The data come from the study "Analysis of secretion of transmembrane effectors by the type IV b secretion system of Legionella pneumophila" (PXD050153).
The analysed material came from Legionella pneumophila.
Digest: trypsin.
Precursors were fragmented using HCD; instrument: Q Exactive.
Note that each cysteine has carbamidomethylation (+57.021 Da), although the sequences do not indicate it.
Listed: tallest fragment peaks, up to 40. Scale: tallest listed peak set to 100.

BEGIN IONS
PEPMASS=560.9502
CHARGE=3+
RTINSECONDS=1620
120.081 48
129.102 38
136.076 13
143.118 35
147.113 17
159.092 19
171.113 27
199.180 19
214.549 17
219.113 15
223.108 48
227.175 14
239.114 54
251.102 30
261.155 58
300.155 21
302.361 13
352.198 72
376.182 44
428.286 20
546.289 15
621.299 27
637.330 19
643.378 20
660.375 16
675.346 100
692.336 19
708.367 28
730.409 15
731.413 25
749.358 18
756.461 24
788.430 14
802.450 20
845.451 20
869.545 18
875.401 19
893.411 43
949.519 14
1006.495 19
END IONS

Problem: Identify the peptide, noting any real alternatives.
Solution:
1) THIPDGAGSGIIWDNK, 99%

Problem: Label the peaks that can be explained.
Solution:
| m/z | ion |
|---|---|
| 675.35 | y5 |
| 352.20 | b3 |
| 261.16 | y2 |
| 239.11 | b2 |
| 376.18 | y3 |
| 893.41 | b10 |
| 129.10 | y1-H2O |
| 143.12 | GI-CO internal |
| 171.11 | GI internal |
| 621.30 | b6 |
| 845.45 | y7 |
| 692.34 | b7 |
| 875.40 | b10-H2O |
| 159.09 | immonium W |
| 1006.50 | b11 |
| 199.18 | II-CO internal |
| 749.36 | b8 |
| 147.11 | y1 |
| 788.43 | y6 |
| 227.18 | II internal |